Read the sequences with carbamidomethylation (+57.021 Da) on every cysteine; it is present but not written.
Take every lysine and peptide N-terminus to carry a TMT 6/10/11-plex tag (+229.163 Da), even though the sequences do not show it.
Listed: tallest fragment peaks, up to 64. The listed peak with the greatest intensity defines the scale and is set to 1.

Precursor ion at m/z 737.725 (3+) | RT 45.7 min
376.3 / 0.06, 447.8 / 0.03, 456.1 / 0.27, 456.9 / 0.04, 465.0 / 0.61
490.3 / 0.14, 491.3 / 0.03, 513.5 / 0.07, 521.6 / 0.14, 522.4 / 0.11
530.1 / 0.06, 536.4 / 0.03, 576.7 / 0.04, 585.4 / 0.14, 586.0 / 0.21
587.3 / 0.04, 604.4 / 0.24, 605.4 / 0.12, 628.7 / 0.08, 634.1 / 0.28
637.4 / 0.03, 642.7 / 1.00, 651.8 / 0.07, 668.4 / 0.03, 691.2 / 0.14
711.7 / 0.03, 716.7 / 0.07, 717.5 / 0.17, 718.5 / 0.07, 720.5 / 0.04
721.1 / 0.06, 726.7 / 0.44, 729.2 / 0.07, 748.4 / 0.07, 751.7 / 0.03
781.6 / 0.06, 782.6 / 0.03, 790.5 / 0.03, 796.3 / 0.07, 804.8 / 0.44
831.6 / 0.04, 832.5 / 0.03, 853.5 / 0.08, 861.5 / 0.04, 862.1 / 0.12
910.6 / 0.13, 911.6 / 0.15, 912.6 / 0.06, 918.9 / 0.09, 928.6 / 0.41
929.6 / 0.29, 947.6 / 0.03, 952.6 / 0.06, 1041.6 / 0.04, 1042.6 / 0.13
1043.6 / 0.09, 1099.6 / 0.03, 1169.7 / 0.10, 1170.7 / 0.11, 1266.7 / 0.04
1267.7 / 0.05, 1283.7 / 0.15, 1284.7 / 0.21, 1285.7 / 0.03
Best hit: HETALEMQNPNLNNK
How sure: 0.99
Mods: only the fixed ones; Monoisotopic mass: 2210.1519 Da; Matched intensity: 74%; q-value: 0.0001; Residues whose order the peaks leave open: H1-A4
Explained peaks:
* 376.3 = y1+
* 456.1 = b6++
* 465.0 = y6++
* 490.3 = y2+
* 491.3 = y2+ isotope
* 521.6 = b7++ or y7++
* 585.4 = b8++
* 586.0 = y8++
* 604.4 = y3+
* 605.4 = y3+ isotope
* 642.7 = b9++
* 668.4 = b4+
* 691.2 = b10++
* 717.5 = y4+
* 718.5 = y4+ isotope
* 781.6 = b5+
* 782.6 = b5+ isotope
* 804.8 = b12++
* 831.6 = y5+
* 861.5 = b13++
* 910.6 = b6+ or y6-H2O+
* 911.6 = y6-NH3+
* 912.6 = y6-NH3+ isotope
* 918.9 = b14++
* 928.6 = y6+
* 929.6 = y6+ isotope
* 1041.6 = b7+
* 1042.6 = y7+
* 1043.6 = y7+ isotope
* 1169.7 = b8+
* 1170.7 = y8+
* 1266.7 = b9-NH3+
* 1283.7 = b9+
* 1284.7 = y9-NH3+
* 1285.7 = y9-NH3+ isotope

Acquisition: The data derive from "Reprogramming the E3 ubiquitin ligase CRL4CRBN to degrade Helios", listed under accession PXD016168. The material is from Homo sapiens. Recorded for this sample: run type: fraction series; strain: Jurkat; material: cells; health: T-cell acute lymphoblastic leukemia cell line; time: 4 hours; tmt channels: vehicle (DMSO) x3, ALV1 1 µM, ALV2 1 µM; fraction: 11. Proteins were subjected to digestion with trypsin. Instrument and fragmentation method: Orbitrap Fusion Lumos, CID. Fragments were measured at unit resolution, so match them within 0.5 m/z.